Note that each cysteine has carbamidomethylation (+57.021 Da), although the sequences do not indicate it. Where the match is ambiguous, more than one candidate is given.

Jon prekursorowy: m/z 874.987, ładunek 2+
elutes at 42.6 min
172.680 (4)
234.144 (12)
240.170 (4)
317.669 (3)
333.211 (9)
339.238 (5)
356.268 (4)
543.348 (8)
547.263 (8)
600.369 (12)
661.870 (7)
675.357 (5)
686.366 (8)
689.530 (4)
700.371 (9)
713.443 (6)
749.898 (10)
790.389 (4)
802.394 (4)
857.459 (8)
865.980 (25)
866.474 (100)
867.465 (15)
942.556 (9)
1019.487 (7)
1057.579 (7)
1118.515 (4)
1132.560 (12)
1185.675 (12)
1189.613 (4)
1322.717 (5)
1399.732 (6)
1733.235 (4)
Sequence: QGAGLHKDTQIGPLVSK, 99%
Formula: C76H129N23O24
Theoretical neutral mass: 1747.9581 Da
Share of listed intensity explained: 80%
Bond coverage: 9 of 16
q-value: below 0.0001
Protein match: Aldehyde dehydrogenase (BATR1942_08325, A0ABM5LXD2)
Precursor neutral mass: 1747.959 Da
Order not fixed by the main ion series: Q1-L5, T9-Q10, P13-L14, S16-K17
Ions assigned: y2+ at 234.14, y3+ at 333.21, y5+ at 543.35, b6-NH3+ at 547.26, y6+ at 600.37, y12++ at 661.87, b7-NH3+ at 675.36, b14-NH3++ at 700.37, y7+ at 713.44, b15-NH3++ at 749.90, b8-NH3+ at 790.39, parent-H2O++ at 865.98, parent-NH3++ at 866.47, y9+ at 942.56, b10-NH3+ at 1019.49, y10+ at 1057.58, b11-NH3+ at 1132.56, y11+ at 1185.68, y12+ at 1322.72, b14-NH3+ at 1399.73

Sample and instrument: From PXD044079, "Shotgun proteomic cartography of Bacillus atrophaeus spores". The sample is from Bacillus atrophaeus ATCC 9372. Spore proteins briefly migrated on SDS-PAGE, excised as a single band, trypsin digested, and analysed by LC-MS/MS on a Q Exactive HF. Sample details: strain: ATCC 9372; material: spores; extract: SDS-PAGE single band, trypsin digest. Proteins were subjected to digestion with trypsin. Instrument = Q Exactive HF.